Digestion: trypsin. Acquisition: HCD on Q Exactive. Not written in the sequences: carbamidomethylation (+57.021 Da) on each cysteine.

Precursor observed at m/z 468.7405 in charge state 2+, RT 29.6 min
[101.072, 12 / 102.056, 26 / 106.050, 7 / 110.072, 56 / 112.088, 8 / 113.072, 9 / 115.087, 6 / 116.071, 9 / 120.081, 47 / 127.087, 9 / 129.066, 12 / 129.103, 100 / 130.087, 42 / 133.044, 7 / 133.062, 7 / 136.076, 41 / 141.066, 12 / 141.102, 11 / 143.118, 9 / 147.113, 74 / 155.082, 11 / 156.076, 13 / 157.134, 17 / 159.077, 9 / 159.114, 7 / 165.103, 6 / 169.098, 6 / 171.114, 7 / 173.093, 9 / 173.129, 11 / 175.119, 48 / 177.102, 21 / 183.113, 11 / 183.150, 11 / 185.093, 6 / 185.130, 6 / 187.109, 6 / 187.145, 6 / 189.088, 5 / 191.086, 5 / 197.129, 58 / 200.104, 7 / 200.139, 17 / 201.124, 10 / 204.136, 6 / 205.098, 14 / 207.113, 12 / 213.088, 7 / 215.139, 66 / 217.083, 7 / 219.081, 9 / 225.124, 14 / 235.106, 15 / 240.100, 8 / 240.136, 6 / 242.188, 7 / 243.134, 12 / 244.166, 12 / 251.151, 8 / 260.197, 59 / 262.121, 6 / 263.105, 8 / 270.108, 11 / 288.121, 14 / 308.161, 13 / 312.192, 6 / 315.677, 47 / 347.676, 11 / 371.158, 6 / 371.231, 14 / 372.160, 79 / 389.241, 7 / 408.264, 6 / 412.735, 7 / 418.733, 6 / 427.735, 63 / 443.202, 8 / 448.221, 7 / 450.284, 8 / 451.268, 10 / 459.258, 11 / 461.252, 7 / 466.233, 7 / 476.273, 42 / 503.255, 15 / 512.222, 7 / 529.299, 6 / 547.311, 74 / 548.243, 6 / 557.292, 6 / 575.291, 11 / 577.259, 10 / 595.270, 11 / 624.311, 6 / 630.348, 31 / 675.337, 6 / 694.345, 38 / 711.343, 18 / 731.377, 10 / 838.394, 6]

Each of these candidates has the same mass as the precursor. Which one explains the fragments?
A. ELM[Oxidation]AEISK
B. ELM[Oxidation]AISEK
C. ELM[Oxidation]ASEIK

Candidate C: ELM[Oxidation]ASEIK.

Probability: 99%
What each peak is:
102.056,a1
129.103,y1-H2O
130.087,y1-NH3
147.113,y1
215.139,a2
225.124,b2-H2O
242.188,y2-H2O
243.134,b2
260.197,y2
270.108,internal ASE-H2O
288.121,internal ASE
315.677,y6-CH4SO++
347.676,y6++
371.231,y3-H2O
372.160,b3-H2O
389.241,y3
476.273,y4
529.299,y5-H2O
547.311,y5
548.243,b5
630.348,y6-CH4SO
694.345,y6